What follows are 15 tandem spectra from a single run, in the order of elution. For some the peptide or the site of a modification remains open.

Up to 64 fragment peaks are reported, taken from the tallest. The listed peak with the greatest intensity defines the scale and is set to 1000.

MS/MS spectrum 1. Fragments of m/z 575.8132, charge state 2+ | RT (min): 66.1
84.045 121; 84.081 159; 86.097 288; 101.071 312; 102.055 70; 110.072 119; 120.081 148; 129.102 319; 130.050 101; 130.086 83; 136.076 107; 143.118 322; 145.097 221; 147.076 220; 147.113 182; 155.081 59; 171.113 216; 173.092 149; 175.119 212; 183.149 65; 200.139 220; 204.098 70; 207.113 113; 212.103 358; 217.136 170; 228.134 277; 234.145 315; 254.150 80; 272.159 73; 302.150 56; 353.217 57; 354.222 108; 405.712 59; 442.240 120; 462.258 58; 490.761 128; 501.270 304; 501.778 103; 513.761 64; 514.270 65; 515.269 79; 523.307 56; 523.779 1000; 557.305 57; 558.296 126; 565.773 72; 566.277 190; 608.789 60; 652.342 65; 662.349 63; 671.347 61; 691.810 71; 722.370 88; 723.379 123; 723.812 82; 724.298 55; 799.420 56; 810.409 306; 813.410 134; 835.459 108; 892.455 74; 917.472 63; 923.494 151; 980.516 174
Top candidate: AVGLSAEYK(+57.02)R - fair, 70% / AVGLSAE(+57.02)YKR - speculative, 5%
Positional isomers that this scan does not fully resolve.
Peak annotations, assuming the first:
ion	m/z
Imm-E-H2O	84.045
Imm-L/I	86.097
Imm-E	102.055
Imm-Y	136.076
a2	143.118
b2	171.113
y1	175.119
a3	200.139
b3	228.134
internal-LSA-H2O	254.150
internal-LSA	272.159
y6²⁺	405.712
y8²⁺	490.761
y4	652.342
y5	723.379
y6	810.409
y7	923.494
y8	980.516

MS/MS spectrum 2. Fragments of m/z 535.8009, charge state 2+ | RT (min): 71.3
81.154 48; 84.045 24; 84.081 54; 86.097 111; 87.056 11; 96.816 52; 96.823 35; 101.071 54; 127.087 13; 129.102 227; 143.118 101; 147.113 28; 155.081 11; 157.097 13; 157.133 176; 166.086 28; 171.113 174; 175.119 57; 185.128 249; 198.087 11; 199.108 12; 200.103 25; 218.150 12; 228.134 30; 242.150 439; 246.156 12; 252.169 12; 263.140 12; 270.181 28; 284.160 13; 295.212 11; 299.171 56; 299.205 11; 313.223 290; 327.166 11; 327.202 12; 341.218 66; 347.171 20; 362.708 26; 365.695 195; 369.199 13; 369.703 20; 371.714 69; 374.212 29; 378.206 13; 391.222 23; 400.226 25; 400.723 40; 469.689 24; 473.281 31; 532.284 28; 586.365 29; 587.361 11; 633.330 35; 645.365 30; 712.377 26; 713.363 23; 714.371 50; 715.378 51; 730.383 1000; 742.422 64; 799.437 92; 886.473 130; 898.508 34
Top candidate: ALGVPTQSAAR - firm, 99%
Peak annotations:
ion	m/z
Imm-Q-NH3	84.045
Imm-L/I	86.097
Imm-Q	101.071
internal-GV-CO	129.102
internal-LG-CO	143.118
internal-GV	157.097
a2	157.133
internal-LG	171.113
y1	175.119
b2	185.128
internal-PT	199.108
b3	242.150
y2	246.156
internal-LGV	270.181
a4	313.223
internal-PTQ	327.166
b4	341.218
y7²⁺	365.695
y5	532.284
y6	633.330
y7-H2O	712.377
y7-NH3	713.363
y7	730.383
y9	886.473

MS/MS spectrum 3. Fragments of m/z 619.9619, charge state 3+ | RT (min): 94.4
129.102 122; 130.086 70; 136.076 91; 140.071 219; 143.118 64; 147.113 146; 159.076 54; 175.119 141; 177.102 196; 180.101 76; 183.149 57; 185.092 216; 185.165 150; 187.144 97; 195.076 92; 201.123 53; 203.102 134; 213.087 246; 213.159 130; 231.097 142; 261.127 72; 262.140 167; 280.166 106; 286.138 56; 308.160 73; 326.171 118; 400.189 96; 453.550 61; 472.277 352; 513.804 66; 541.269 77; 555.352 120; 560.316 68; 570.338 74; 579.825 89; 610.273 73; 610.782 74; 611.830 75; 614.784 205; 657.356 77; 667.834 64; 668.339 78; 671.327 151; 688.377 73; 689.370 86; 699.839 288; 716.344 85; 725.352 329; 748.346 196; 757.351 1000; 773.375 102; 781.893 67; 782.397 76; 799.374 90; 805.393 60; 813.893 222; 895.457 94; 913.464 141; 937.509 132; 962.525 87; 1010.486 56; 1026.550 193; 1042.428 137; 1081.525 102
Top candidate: ETLN(+0.98)GLM(+15.99)ADHTGQPLDK at M+1 - good, 90%
Peak annotations:
ion	m/z
y1-H2O	129.102
y1-NH3	130.086
y1	147.113
internal-TG	159.076
a2	203.102
b2-H2O	213.087
b2	231.097
internal-LM(+15.99)	261.127
y2	262.140
internal-LN(+0.98)G	286.138
b3-H2O	326.171
y4	472.277
y10²⁺	541.269
y11²⁺	614.784
y6	657.356
y13-CH4SO²⁺	667.834
y13-CH4SO²⁺ M+1	668.339
y12²⁺	671.327
y13²⁺	699.839
y14-CH4SO²⁺	725.352
y14-H2O²⁺	748.346
y14²⁺	757.351
y15-CH4SO²⁺	781.893
y15-CH4SO²⁺ M+1	782.397
y15²⁺	813.893
y8	895.457
y9	1010.486
y10	1081.525

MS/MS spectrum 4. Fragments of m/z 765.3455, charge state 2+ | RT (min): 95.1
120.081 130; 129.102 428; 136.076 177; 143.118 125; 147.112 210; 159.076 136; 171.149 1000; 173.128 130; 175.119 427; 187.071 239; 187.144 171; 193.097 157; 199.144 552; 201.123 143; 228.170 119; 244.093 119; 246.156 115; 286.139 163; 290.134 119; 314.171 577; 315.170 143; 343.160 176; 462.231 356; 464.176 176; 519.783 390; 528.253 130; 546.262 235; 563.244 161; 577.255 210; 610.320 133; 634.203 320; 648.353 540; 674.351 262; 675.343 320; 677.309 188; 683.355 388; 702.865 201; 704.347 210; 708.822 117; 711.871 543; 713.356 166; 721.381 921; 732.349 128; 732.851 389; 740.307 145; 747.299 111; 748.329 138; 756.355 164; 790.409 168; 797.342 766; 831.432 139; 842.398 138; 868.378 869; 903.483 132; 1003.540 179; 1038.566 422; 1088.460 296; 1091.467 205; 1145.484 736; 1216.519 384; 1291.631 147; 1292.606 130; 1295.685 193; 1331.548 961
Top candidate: unknown

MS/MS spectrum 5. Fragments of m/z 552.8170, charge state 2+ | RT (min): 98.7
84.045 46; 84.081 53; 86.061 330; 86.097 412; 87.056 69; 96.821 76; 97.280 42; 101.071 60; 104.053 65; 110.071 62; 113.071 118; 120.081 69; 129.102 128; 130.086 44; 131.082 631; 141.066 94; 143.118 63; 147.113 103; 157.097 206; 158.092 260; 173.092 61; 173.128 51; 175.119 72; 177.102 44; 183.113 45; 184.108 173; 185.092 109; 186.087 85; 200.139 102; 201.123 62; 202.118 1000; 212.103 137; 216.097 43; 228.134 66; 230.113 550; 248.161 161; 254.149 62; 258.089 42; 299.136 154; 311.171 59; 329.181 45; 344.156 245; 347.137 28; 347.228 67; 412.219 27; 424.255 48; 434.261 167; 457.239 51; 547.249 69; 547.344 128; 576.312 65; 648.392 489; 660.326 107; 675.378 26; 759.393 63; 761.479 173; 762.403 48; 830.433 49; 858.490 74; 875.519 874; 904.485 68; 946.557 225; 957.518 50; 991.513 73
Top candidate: (+57.02)-TANITLSVTK - fair, 80%
Peak annotations:
ion	m/z
Imm-K-NH3	84.081
Imm-L/I	86.097
Imm-N	87.056
y1-H2O	129.102
y1-NH3	130.086
a1	131.082
y1	147.113
internal-AN-CO	158.092
internal-LS-CO	173.128
internal-LS-H2O	183.113
internal-AN	186.087
internal-NI-CO	200.139
internal-LS	201.123
a2	202.118
b2-H2O	212.103
internal-NI	228.134
b2	230.113
y2	248.161
internal-NIT-H2O	311.171
internal-NIT	329.181
b3	344.156
y3	347.228
y4	434.261
b4	457.239
y5	547.344
y6	648.392
y7	761.479
y8-NH3	858.490
y8	875.519
y9	946.557

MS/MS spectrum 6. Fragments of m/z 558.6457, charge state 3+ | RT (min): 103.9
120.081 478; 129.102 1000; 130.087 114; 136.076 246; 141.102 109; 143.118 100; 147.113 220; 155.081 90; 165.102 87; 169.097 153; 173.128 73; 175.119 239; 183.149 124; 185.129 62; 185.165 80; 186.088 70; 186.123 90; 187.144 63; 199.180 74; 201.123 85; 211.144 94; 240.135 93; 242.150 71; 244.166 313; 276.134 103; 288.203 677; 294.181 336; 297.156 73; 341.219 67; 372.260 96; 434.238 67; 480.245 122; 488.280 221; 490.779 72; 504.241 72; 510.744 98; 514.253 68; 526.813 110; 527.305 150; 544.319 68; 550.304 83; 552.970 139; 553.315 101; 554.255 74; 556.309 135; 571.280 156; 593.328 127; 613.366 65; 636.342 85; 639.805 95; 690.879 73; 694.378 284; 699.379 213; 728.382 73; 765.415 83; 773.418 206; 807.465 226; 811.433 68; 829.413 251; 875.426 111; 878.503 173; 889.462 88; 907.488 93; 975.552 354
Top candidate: KGQAGQ(+0.98)KPALTIGEFK - tentative, 55% / KGQ(+0.98)AGQKPALTIGEFK - tentative, 40%
Positional isomers that this scan does not fully resolve.
Peak annotations, assuming the first:
ion	m/z
Imm-F	120.081
y1-H2O	129.102
y1-NH3	130.087
y1	147.113
b2-NH3	169.097
internal-AL	185.129
internal-GQ	186.088
b2	186.123
y2	294.181
b3-NH3	297.156
b9²⁺	434.238
y4	480.245
y9²⁺	488.280
b10²⁺	490.779
p-NH3³⁺	552.970
b6-NH3	554.255
b6	571.280
y5	593.328
b14²⁺	690.879
y6	694.378
b7	699.379
y15²⁺	773.418
y7	807.465
y8	878.503
y9	975.552

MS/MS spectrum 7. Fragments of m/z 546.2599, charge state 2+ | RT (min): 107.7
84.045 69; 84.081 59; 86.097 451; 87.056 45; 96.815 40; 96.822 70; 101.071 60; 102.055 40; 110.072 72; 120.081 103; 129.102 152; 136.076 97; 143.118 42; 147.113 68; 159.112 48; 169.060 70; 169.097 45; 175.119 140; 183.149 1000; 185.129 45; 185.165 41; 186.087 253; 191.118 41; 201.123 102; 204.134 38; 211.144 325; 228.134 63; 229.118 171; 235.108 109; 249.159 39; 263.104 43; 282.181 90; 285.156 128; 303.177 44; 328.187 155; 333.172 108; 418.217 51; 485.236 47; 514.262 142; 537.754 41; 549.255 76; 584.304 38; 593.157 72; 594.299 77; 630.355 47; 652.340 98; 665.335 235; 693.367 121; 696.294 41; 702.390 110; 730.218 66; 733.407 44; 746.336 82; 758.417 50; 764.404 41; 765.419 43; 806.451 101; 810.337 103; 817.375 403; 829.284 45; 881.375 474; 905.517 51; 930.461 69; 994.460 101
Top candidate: PIANM(+15.99)MGWR - good, 90% / PIANMM(+15.99)GWR - speculative, 5%
Positional isomers that this scan does not fully resolve.
Peak annotations, assuming the first:
ion	m/z
Imm-L/I	86.097
Imm-N	87.056
y1	175.119
a2	183.149
b2	211.144
b3	282.181
y3	418.217
p-CH4SO²⁺	514.262
y4	549.255
y5	696.294
y6-CH4SO	746.336
y6	810.337
y7-CH4SO	817.375
y7	881.375
y8-CH4SO	930.461
y8	994.460

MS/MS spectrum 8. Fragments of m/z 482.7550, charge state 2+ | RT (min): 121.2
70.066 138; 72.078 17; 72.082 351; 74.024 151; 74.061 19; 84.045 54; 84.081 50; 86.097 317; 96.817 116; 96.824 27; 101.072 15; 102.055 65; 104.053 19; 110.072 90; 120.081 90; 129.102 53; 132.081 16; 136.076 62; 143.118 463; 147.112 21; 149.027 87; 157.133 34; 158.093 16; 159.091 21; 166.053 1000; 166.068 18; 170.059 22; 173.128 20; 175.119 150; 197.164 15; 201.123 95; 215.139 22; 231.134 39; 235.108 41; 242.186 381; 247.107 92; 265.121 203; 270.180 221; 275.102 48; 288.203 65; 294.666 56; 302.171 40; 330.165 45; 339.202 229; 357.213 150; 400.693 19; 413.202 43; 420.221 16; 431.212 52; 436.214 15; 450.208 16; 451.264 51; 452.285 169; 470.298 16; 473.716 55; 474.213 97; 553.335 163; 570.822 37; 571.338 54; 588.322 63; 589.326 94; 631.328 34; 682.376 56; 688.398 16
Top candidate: (+57.02)-IVSITEVM(+15.99) - fair, 75%
Peak annotations:
ion	m/z
Imm-V	72.082
Imm-T	74.061
Imm-E-H2O	84.045
Imm-L/I	86.097
Imm-E	102.055
Imm-M	104.053
a1	143.118
y1	166.053
y2-CH4SO	201.123
internal-IT	215.139
a2	242.186
y2	265.121
b2	270.180
internal-SIT	302.171
y3-CH4SO	330.165
b3-H2O	339.202
b3	357.213
y4-CH4SO	431.212
b4-H2O	452.285
b4	470.298
b5-H2O	553.335
y6-CH4SO	631.328
b6-H2O	682.376

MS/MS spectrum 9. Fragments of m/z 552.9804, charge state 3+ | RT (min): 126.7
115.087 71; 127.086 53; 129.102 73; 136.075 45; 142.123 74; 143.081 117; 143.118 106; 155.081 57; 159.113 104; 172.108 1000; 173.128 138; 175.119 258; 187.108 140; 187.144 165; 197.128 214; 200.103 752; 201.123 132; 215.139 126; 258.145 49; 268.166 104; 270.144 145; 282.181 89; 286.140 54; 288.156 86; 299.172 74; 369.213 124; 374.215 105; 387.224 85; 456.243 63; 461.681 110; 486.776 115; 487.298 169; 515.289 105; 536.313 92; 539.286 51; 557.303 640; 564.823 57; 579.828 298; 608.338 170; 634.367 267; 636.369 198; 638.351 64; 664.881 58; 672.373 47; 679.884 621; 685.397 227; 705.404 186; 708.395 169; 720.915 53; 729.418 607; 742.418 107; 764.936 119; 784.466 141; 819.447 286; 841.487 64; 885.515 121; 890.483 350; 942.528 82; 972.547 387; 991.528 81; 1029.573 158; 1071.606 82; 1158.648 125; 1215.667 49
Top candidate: (+57.02)-AAVSLSVSTVKPLGDR - fair, 80%
Peak annotations:
ion	m/z
internal-VS-CO	159.113
a2	172.108
internal-SL-CO	173.128
y1	175.119
internal-VS	187.108
b2	200.103
internal-SL	201.123
internal-AVS	258.145
internal-PLG	268.166
internal-SLS-H2O	270.144
internal-LGD	286.140
internal-SLS	288.156
b3	299.172
internal-VSLS	387.224
y9²⁺	486.776
y10²⁺	536.313
y5	557.303
y11²⁺	579.828
y12²⁺	636.369
y13²⁺	679.884
y14²⁺	729.418
y15²⁺	764.936
y7	784.466
y8	885.515
y10	1071.606
y11	1158.648

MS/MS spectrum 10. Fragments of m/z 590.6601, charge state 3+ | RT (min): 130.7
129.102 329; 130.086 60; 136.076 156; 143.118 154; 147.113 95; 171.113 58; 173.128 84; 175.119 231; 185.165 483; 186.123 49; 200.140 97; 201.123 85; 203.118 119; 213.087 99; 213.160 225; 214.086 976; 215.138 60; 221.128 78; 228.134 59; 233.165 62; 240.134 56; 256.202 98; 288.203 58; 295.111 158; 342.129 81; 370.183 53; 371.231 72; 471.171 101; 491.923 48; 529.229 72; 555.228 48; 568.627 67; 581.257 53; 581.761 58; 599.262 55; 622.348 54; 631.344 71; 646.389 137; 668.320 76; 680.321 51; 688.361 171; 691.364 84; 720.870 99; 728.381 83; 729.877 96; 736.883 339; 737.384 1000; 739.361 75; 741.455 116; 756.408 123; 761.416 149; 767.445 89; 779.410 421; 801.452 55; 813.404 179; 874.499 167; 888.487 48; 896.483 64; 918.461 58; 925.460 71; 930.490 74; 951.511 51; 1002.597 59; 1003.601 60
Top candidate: VIVS(+27.99)GIDKELVGNEAAK - speculative, 35%
Peak annotations:
ion	m/z
y1-H2O	129.102
y1-NH3	130.086
y1	147.113
a2	185.165
y2-H2O	200.140
y2-NH3	201.123
b2	213.160
internal-KEL	371.231
y7	688.361
y14-H2O²⁺	720.870
y14²⁺	729.877
y15²⁺	779.410
y8	801.452
y9	930.490
b9-H2O	951.511

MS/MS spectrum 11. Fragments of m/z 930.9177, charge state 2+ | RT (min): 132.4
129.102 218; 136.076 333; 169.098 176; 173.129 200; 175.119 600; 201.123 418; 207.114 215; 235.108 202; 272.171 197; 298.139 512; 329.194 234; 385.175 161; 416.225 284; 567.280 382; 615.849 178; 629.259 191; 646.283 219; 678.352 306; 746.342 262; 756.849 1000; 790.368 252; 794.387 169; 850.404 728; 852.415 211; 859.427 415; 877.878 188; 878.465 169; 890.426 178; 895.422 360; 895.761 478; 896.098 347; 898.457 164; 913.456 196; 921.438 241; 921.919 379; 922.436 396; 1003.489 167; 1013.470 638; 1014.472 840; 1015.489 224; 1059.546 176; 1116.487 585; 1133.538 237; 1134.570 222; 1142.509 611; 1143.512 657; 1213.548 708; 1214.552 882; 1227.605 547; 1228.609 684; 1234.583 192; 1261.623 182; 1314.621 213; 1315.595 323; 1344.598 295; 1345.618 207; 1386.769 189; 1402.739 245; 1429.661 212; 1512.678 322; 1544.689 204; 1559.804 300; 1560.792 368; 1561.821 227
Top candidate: SFNPAEVDEH(+15.99)ESLAGSR - speculative, 35%
Peak annotations:
ion	m/z
y1	175.119
a2	207.114
b2	235.108
b6-NH3	629.259
b6	646.283
y14²⁺	756.849
p-H2O²⁺	921.919
y10	1116.487
y12	1344.598
y14	1512.678

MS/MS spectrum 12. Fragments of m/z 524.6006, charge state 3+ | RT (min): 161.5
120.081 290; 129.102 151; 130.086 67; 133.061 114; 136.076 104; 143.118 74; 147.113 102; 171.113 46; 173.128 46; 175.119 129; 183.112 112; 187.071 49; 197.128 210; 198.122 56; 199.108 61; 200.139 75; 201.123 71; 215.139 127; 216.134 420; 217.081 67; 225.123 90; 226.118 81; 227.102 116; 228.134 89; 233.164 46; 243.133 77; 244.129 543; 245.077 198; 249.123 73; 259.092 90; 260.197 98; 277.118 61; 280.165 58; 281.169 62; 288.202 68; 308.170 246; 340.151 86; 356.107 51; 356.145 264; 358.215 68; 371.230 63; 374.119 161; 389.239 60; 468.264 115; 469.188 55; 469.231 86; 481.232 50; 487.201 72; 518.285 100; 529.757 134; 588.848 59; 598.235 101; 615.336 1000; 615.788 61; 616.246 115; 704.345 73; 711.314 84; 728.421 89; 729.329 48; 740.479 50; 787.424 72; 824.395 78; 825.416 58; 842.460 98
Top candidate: ELDEELNLPEEIK at M+1 - firm, 99%
Peak annotations:
ion	m/z
y1-H2O	129.102
y1-NH3	130.086
y1	147.113
a2	215.139
b2-H2O	225.123
b2	243.133
y2	260.197
y5²⁺	308.170
b3-H2O	340.151
internal-DEE-H2O	356.107
internal-PEE	356.145
y3-H2O	371.230
internal-DEE	374.119
y3	389.239
b4-H2O	469.188
internal-LPEE	469.231
b4	487.201
y4	518.285
b5-H2O	598.235
y5	615.336
b5	616.246
b6-H2O	711.314
y6	728.421
b6	729.329
y7	842.460

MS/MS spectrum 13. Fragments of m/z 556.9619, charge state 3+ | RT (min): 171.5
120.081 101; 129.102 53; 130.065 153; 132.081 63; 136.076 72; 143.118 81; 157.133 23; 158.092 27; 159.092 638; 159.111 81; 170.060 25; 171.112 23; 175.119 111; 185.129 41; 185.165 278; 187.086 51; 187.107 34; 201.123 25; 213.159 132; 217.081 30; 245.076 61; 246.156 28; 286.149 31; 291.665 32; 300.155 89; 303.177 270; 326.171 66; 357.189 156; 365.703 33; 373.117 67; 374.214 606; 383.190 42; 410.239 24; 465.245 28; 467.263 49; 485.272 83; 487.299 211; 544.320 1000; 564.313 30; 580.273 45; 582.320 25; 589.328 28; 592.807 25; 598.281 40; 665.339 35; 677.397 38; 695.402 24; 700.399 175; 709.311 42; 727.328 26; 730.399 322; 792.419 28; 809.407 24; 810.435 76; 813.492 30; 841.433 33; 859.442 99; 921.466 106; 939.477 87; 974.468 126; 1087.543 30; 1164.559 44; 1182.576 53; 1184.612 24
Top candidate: IVGGTGPLDEWGIAGAR - firm, 99%
Peak annotations:
ion	m/z
internal-GI-CO	143.118
internal-IA-CO	157.133
y1-NH3	158.092
Imm-W	159.092
internal-GI	171.112
y1	175.119
internal-IA	185.129
a2	185.165
b2	213.159
internal-DE-CO	217.081
internal-DE	245.076
y2	246.156
y3-NH3	286.149
y3	303.177
internal-PLD	326.171
y4-NH3	357.189
y7²⁺	365.703
y4	374.214
internal-GPLD	383.190
b5-H2O	410.239
b6-H2O	467.263
b6	485.272
y5	487.299
y6	544.320
b7-H2O	564.313
b7	582.320
y11²⁺	592.807
b8-H2O	677.397
b8	695.402
y7	730.399
b9-H2O	792.419
b9	810.435
y8-H2O	841.433
y8	859.442
b10-H2O	921.466
b10	939.477
y9	974.468
y10	1087.543
b12-H2O	1164.559
b12	1182.576
y11	1184.612

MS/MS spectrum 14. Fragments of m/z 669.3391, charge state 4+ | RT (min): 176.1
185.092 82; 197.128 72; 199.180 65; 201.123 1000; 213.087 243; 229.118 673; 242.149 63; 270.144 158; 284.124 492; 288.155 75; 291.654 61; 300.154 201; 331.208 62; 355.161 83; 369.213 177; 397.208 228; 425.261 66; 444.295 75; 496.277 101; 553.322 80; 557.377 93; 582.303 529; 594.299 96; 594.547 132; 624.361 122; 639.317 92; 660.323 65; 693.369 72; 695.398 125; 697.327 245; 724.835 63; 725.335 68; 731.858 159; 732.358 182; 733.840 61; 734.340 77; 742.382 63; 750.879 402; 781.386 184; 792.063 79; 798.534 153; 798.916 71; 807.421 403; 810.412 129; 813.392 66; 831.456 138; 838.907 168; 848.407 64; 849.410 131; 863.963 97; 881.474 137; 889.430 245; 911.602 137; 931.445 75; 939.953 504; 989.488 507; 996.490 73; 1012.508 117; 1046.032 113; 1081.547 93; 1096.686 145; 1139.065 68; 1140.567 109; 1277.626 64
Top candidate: DLAPDAIVTTDVGQHQMWAAQHLR at M+1 - firm, 99%
Peak annotations:
ion	m/z
internal-PD-CO	185.092
a2	201.123
internal-PD	213.087
b2	229.118
internal-APD	284.124
b3	300.154
internal-APDA	355.161
a4	369.213
b4	397.208
y3	425.261
internal-PDAIV	496.277
y4	553.322
y21⁴⁺	594.299
y21⁴⁺ M+1	594.547
y5	624.361
y10²⁺	639.317
y6	695.398
y12²⁺	731.858
y12²⁺ M+1	732.358
y13²⁺	781.386
y21³⁺	792.063
y14²⁺	838.907
y7	881.474
y15²⁺	889.430
y16-NH3²⁺	931.445
y16²⁺	939.953
y17²⁺	989.488
y8	1012.508
y18²⁺	1046.032
y19²⁺	1081.547
y20²⁺	1139.065
y9	1140.567
y10	1277.626

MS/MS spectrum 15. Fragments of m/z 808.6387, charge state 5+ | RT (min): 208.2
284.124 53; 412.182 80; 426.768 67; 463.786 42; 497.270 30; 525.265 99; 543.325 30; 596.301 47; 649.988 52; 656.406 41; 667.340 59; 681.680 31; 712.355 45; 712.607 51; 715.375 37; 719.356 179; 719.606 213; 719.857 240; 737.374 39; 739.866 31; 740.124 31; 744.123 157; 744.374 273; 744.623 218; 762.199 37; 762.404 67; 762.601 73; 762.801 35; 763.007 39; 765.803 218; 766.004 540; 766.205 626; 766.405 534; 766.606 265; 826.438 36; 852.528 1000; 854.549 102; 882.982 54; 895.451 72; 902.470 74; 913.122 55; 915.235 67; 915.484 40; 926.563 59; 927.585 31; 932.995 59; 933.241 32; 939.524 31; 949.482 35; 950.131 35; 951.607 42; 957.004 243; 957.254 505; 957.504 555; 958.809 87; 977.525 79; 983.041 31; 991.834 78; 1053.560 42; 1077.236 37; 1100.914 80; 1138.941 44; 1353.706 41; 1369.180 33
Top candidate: VLPADQIAAVEPKPFNSASHSIFIAETDHVPVIASLPR at M+2 - good, 85%
Peak annotations:
ion	m/z
y8²⁺	426.768
y5	543.325
y6	656.406
y36⁵⁺	765.803
y36⁵⁺ M+1	766.004
y36⁵⁺ M+2	766.205
y36⁵⁺ M+3	766.405
y8	852.528
y16²⁺	882.982
y25³⁺	902.470
y17²⁺	939.524
y27³⁺	977.525
y18²⁺	983.041
y29³⁺	1053.560
y30³⁺	1077.236
y31³⁺	1100.914

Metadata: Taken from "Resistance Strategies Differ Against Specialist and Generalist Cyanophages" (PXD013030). The sample: organism: Synechococcus; treatment: uninfected. Cleaved with trypsin. The measurements used Q Exactive as the mass spectrometer and HCD for fragmentation.